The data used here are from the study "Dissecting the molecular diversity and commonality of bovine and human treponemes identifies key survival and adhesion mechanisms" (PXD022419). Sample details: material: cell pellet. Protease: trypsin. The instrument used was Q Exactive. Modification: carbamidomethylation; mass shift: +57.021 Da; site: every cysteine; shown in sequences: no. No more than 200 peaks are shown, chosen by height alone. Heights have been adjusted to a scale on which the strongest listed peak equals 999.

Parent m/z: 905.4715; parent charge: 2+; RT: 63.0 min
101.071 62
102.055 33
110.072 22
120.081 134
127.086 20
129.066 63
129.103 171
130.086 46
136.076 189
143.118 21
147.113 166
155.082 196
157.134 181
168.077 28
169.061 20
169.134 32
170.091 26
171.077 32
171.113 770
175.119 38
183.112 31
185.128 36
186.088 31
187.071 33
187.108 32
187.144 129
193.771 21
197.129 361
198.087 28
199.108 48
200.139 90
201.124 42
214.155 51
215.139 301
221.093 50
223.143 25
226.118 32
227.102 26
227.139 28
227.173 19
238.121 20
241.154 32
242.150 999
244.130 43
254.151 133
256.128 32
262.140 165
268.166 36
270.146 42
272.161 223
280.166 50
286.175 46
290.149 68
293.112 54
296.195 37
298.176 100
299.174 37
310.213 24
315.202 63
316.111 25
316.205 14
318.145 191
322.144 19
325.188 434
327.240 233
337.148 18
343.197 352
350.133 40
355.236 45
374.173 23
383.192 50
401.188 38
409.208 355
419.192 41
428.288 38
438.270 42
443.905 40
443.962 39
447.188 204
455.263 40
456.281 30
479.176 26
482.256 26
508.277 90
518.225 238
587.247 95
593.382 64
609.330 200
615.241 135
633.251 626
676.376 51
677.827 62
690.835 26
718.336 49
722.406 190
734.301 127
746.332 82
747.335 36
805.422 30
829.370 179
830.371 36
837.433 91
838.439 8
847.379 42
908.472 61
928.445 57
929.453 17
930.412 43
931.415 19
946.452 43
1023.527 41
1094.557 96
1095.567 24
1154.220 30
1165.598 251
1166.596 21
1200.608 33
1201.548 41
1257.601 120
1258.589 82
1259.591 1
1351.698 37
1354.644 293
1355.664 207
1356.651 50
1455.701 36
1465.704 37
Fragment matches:
m/z 147.11: y1 +K
m/z 262.14: y2 +D
m/z 409.21: y3 +F
m/z 508.28: y4 +V
m/z 609.33: y5 +T
m/z 722.41: y6 +I
m/z 837.43: y7 +D
m/z 908.47: y8 +A
m/z 1257.60: y11 +GYE
m/z 1354.64: y12 +P
m/z 677.83: y12^2
m/z 1455.70: y13 +T
m/z 171.11: b2 +LG
m/z 242.15: b3 +A
m/z 355.24: b4 +I
m/z 456.28: b5 +T
m/z 129.10: y1-H2O
m/z 130.09: y1-NH3
m/z 244.13: y2-H2O
m/z 438.27: b5-H2O
m/z 143.12: a2
m/z 214.16: a3
m/z 327.24: a4
m/z 428.29: a5
m/z 256.13: int(TPG)
m/z 268.17: int(AIT-H2O)
m/z 286.18: int(AIT)
m/z 316.11: int(EAD)
m/z 318.15: int(PGY)
m/z 343.20: int(GAIT)
m/z 350.13: int(GYE)
m/z 419.19: int(TPGY)
m/z 447.19: int(PGYE)
m/z 479.18: int(YEAD)
m/z 518.23: int(PGYEA)
m/z 633.25: int(PGYEAD)
m/z 102.06: imm(E)
m/z 120.08: imm(F)
m/z 136.08: imm(Y)
m/z 838.44: y7 13C
Best hit: LGAITPGYEADITVFDK
Confidence: confident, 99%
Chemical formula: C83H128N18O27
Calculated monoisotopic mass: 1808.9196 Da
Explained intensity: 53%
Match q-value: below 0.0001
From protein: N-acetylglucosamine-6-phosphate deacetylase (nagA, A0A0B7H168)
Neutral mass: 1808.928 Da
Order not fixed by the main ion series: L1-G2, G7-E9
Probably mixed in: QSEGGSVAAFAEGVTMIR (2+), giving y1 175.12, y7 805.42, y9 1023.53, y11 1165.60, y13 1351.70